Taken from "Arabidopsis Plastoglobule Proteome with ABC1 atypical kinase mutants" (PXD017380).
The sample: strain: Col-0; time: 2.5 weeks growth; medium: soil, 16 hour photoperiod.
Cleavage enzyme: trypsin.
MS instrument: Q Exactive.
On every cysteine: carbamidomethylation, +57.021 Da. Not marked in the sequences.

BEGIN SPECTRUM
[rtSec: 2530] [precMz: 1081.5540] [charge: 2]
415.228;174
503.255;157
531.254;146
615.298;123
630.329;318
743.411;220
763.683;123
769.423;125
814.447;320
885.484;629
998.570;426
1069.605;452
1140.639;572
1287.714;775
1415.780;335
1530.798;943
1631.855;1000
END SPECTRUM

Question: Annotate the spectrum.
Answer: y4 = 415.228 | y6 = 630.329 | y7 = 743.411 | y8 = 814.447 | y9 = 885.484 | y10 = 998.570 | y11 = 1069.605 | y12 = 1140.639 | y13 = 1287.714 | y14 = 1415.780 | y15 = 1530.798 | y16 = 1631.855 | b5 = 531.254

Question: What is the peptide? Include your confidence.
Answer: {"MATNLTDQFAALAALSQNPGK": 0.99}

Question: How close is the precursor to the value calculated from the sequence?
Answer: Error in ppm: +4.5 (calculated m/z 1081.5492).

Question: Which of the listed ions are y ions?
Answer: y4, y6, y7, y8, y9, y10, y11, y12, y13, y14, y15 and y16.